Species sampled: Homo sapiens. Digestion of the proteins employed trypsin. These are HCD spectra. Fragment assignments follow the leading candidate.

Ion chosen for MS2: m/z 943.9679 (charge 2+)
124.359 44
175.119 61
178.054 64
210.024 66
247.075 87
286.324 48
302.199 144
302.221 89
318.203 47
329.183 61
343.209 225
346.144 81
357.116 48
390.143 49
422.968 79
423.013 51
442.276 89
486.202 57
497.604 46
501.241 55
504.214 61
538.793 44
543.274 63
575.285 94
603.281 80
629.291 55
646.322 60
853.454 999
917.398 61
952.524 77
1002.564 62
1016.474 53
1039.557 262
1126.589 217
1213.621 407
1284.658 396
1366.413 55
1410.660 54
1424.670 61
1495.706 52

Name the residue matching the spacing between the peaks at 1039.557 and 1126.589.
A gap of 87.032 fits serine (S), residue mass 87.032.

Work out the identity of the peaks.
175.119 → y1
343.209 → y3
442.276 → y4
853.454 → y8
952.524 → y9
1039.557 → y10
1126.589 → y11
1213.621 → y12
1284.658 → y13
247.075 → b2
346.144 → b3
603.281 → b6
917.398 → b10-H2O
1016.474 → b11-H2O
575.285 → a6
329.183 → int(SGLA)

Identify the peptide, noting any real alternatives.
  MDVSGLASSSVPANEVPAR (99%)